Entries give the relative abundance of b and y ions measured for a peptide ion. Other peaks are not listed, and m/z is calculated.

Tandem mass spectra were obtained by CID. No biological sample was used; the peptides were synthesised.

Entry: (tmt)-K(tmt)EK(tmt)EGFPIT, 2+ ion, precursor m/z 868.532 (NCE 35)
#1 587.428: 10 <b1>
#2 601.889: 30 <b4++>
#3 630.400: 17 <b5++>
#4 703.934: 100 <b6++>
#5 716.471: 9 <b2>
#6 752.461: 26 <b7++>
#7 809.003: 74 <b8++>
#8 1020.593: 7 <y7>
#9 1073.729: 1 <b3>
#10 1149.635: 4 <y8>
#11 1202.771: 2 <b4>
#12 1259.793: 3 <b5>
#13 1406.861: 10 <b6>

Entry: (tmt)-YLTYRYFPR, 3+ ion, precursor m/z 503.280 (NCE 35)
#1 175.119: 9 <y1>
#2 210.124: 1 <y3++>
#3 272.172: 15 <y2>
#4 291.655: 2 <y4++>
#5 369.706: 3 <y5++>
#6 393.234: 21 <b1>
#7 419.240: 23 <y3>
#8 451.238: 12 <y6++>
#9 463.768: 54 <b5++>
#10 506.318: 8 <b2>
#11 545.300: 19 <b6++>
#12 558.303: 11 <y8++>
#13 582.303: 55 <y4>
#14 607.365: 37 <b3>
#15 618.834: 100 <b7++>
#16 667.361: 18 <b8++>
#17 770.429: 8 <b4>

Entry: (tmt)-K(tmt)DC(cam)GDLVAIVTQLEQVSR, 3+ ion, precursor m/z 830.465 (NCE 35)
#1 262.151: 3 <y2>
#2 351.731: 17 <b2++>
#3 361.219: 4 <y3>
#4 430.235: 1 <y7++>
#5 431.746: 3 <b3++>
#6 460.257: 2 <b4++>
#7 480.759: 3 <y8++>
#8 489.278: 15 <y4>
#9 517.771: 82 <b5++>
#10 530.293: 13 <y9++>
#11 574.313: 41 <b6++>
#12 586.835: 5 <y10++>
#13 587.428: 2 <b1>
#14 618.321: 20 <y5>
#15 622.354: 1 <y11++>
#16 623.847: 81 <b7++>
#17 659.365: 100 <b8++>
#18 671.888: 2 <y12++>
#19 702.455: 14 <b2>
#20 715.908: 77 <b9++>
#21 728.430: 1 <y13++>
#22 731.405: 23 <y6>
#23 765.442: 55 <b10++>
#24 814.454: 14 <y15++>
#25 815.966: 28 <b11++>
#26 859.463: 15 <y7>
#27 862.486: 3 <b3>
#28 879.995: 16 <b12++>
#29 894.470: 2 <y16++>
#30 919.507: 4 <b4>
#31 936.537: 24 <b13++>
#32 951.983: 3 <y17++>
#33 960.511: 56 <y8>
#34 1001.058: 22 <b14++>
#35 1034.534: 8 <b5>
#36 1059.579: 51 <y9>
#37 1065.088: 20 <b15++>
#38 1114.622: 21 <b16++>
#39 1147.618: 3 <b6>
#40 1158.138: 16 <b17++>
#41 1172.663: 21 <y10>
#42 1243.700: 25 <y11>
#43 1246.687: 6 <b7>
#44 1317.724: 5 <b8>
#45 1342.769: 6 <y12>
#46 1430.808: 5 <b9>
#47 1455.853: 14 <y13>
#48 1529.876: 3 <b10>
#49 1787.932: 3 <y16>

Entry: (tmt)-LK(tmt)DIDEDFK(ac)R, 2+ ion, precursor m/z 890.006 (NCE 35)
#1 343.254: 4 <b1>
#2 345.224: 3 <y2>
#3 492.293: 69 <y3>
#4 522.329: 9 <b5++>
#5 586.850: 2 <b6++>
#6 607.320: 20 <y4>
#7 644.363: 12 <b7++>
#8 700.512: 13 <b2>
#9 717.898: 7 <b8++>
#10 718.883: 19 <y9++>
#11 736.362: 93 <y5>
#12 802.950: 23 <b9++>
#13 815.539: 76 <b3>
#14 851.389: 9 <y6>
#15 928.623: 6 <b4>
#16 964.473: 57 <y7>
#17 1043.650: 100 <b5>
#18 1079.500: 11 <y8>
#19 1172.693: 11 <b6>
#20 1287.720: 70 <b7>
#21 1434.788: 5 <b8>
#22 1436.758: 7 <y9>
#23 1604.894: 11 <b9>

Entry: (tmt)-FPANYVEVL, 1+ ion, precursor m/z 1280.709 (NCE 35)
#1 377.239: 5 <b1>
#2 545.328: 8 <b3>
#3 659.371: 15 <b4>
#4 822.435: 36 <b5>
#5 904.477: 13 <y8>
#6 921.503: 40 <b6>
#7 1050.546: 97 <b7>
#8 1149.614: 100 <b8>

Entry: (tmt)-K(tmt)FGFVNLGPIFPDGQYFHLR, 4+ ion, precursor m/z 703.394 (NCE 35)
#1 288.203: 2 <y2>
#2 367.752: 1 <b2++>
#3 425.262: 5 <y3>
#4 460.741: 11 <y7++>
#5 469.797: 2 <b4++>
#6 519.331: 2 <b5++>
#7 566.780: 37 <y9++>
#8 572.330: 8 <y4>
#9 576.352: 19 <b6++>
#10 587.428: 2 <b1>
#11 591.974: 2 <y15+++>
#12 624.997: 2 <y16+++>
#13 632.895: 19 <b7++>
#14 640.315: 12 <y10++>
#15 661.405: 100 <b8++>
#16 674.019: 4 <y17+++>
#17 693.027: 6 <y18+++>
#18 696.857: 1 <y11++>
#19 709.932: 4 <b9++>
#20 734.497: 1 <b2>
#21 735.394: 7 <y5>
#22 742.049: 1 <y19+++>
#23 745.383: 6 <y12++>
#24 766.474: 42 <b10++>
#25 773.894: 3 <y13++>
#26 830.436: 1 <y14++>
#27 840.008: 66 <b11++>
#28 841.791: 7 <b18+++>
#29 863.452: 2 <y6>
#30 879.486: 5 <b19+++>
#31 920.474: 5 <y7>
#32 946.048: 5 <b13++>
#33 974.558: 2 <b14++>
#34 1035.501: 4 <y8>
#35 1037.655: 1 <b5>
#36 1038.588: 3 <b15++>
#37 1132.553: 35 <y9>
#38 1193.654: 1 <b17++>
#39 1279.622: 4 <y10>

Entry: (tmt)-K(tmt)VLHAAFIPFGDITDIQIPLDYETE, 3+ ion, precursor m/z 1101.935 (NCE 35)
#1 468.823: 1 <b4++>
#2 504.342: 2 <b5++>
#3 539.860: 3 <b6++>
#4 613.395: 9 <b7++>
#5 656.241: 2 <y5>
#6 669.937: 12 <b8++>
#7 791.997: 1 <b10++>
#8 799.581: 2 <b3>
#9 820.508: 1 <b11++>
#10 866.378: 32 <y7>
#11 878.022: 5 <b12++>
#12 936.639: 2 <b4>
#13 979.462: 8 <y8>
#14 985.087: 4 <b14++>
#15 1007.677: 1 <b5>
#16 1042.601: 31 <b15++>
#17 1078.714: 2 <b6>
#18 1163.172: 42 <b17++>
#19 1219.714: 100 <b18++>
#20 1220.604: 21 <y10>
#21 1225.782: 3 <b7>
#22 1324.783: 4 <b20++>
#23 1338.866: 9 <b8>
#24 1382.296: 6 <b21++>
#25 1436.679: 1 <y12>
#26 1463.828: 1 <b22++>
#27 1528.349: 4 <b23++>
#28 1965.933: 2 <y17>

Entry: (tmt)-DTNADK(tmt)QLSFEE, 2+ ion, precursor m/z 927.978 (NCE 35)
#1 345.197: 12 <b1>
#2 446.245: 3 <b2>
#3 552.308: 8 <b6++>
#4 560.288: 9 <b3>
#5 616.338: 39 <b7++>
#6 631.325: 7 <b4>
#7 648.338: 2 <y9++>
#8 672.880: 38 <b8++>
#9 716.396: 44 <b9++>
#10 746.352: 100 <b5>
#11 752.346: 1 <y6>
#12 789.930: 28 <b10++>
#13 854.451: 82 <b11++>
#14 1103.610: 5 <b6>
#15 1109.604: 82 <y7>
#16 1224.631: 7 <y8>
#17 1231.668: 5 <b7>
#18 1295.668: 6 <y9>
#19 1344.752: 3 <b8>
#20 1409.711: 4 <y10>
#21 1431.784: 1 <b9>
#22 1510.759: 13 <y11>

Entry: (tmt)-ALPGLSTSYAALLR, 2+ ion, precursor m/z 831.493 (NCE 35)
#1 301.207: 25 <b1>
#2 414.291: 39 <b2>
#3 472.324: 1 <y4>
#4 543.361: 2 <y5>
#5 568.366: 4 <b4>
#6 624.851: 3 <y12++>
#7 681.450: 11 <b5>
#8 706.425: 2 <y6>
#9 768.482: 3 <b6>
#10 793.457: 3 <y7>
#11 869.529: 2 <b7>
#12 894.504: 5 <y8>
#13 956.561: 2 <b8>
#14 981.536: 12 <y9>
#15 1094.620: 2 <y10>
#16 1119.625: 2 <b9>
#17 1151.642: 5 <y11>
#18 1190.662: 3 <b10>
#19 1248.695: 100 <y12>
#20 1261.699: 4 <b11>
#21 1361.779: 12 <y13>
#22 1374.783: 3 <b12>
#23 1487.867: 3 <b13>